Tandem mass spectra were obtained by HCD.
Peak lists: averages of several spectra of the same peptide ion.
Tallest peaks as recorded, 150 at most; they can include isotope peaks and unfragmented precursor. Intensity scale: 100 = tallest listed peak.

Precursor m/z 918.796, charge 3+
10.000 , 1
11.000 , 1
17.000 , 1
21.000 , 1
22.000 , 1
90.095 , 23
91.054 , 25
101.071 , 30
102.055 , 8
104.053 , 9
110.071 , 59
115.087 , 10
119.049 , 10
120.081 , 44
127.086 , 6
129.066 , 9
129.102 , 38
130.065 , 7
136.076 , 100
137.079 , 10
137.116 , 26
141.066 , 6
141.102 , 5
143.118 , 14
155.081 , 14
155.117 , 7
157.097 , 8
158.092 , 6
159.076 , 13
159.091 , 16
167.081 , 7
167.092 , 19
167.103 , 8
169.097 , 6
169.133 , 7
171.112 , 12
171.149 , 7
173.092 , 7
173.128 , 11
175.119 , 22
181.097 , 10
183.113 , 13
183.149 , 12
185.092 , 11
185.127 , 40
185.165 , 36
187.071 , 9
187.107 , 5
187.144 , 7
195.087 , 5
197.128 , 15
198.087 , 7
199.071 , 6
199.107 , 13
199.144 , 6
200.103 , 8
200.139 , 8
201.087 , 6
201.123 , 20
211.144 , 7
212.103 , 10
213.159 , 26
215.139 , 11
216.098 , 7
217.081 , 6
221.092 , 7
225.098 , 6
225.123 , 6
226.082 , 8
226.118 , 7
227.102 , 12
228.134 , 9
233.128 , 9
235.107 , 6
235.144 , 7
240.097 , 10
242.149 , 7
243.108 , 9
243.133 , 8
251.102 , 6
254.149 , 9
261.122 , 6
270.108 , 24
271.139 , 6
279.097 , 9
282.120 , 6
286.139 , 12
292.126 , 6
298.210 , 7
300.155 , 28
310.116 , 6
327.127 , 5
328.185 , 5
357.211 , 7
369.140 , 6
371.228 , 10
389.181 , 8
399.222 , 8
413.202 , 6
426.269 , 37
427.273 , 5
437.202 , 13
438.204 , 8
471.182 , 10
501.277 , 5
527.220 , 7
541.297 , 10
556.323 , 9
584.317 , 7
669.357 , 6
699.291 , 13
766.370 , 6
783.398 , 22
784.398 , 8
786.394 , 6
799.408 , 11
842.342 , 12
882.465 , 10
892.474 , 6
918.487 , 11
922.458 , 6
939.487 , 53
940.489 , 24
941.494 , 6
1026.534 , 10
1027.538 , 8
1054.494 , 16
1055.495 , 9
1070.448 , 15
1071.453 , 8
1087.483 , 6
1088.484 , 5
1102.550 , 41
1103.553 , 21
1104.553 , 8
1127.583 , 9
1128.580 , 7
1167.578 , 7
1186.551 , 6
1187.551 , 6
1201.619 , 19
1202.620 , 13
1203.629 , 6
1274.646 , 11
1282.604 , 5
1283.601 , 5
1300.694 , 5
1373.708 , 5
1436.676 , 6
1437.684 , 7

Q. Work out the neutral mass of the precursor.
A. Evaluating 3 × (m/z − 1.00728) gives 2753.366 Da.

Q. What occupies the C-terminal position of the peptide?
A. Arginine, symbol R.

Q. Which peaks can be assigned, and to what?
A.
| m/z | ion |
|---|---|
| 185.127 | y1 |
| 298.210 | y2 |
| 426.269 | y3 |
| 541.297 | y4 |
| 669.357 | y5 |
| 783.398 | y6 |
| 882.465 | y7 |
| 1102.550 | y9 |
| 1201.619 | y10 |
| 1300.694 | y11 |
| 213.159 | b2 |
| 584.317 | b5 |
| 1054.494 | b10 |
| 1167.578 | b11 |
| 1282.604 | b12 |
| 766.370 | y6-17 |
| 1436.676 | b14-18 |
| 185.165 | a2 |
| 556.323 | a5 |
| 271.139 | internal-GVN |
| 300.155 | internal-LDA |
| 371.228 | internal-ATVV |
| 471.182 | internal-PGSND |
| 101.071 | Q immonium |
| 110.071 | H immonium |
| 120.081 | F immonium |
| 136.076 | Y immonium |
| 137.079 | Y immonium isotope |
| 427.273 | y3 isotope |
| 784.398 | y6 isotope |
| 1055.495 | b10 isotope |
| 1103.553 | y9 isotope |
| 1104.553 | y9 2nd isotope |
| 1202.620 | y10 isotope |
| 1203.629 | y10 2nd isotope |
| 1283.601 | b12 isotope |
| 1437.684 | b14-18 isotope |

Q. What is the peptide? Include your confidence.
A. VLFSHPGSNDLDATVVYGVNQDQLR(+10.01)
Confidence in the match: 0.99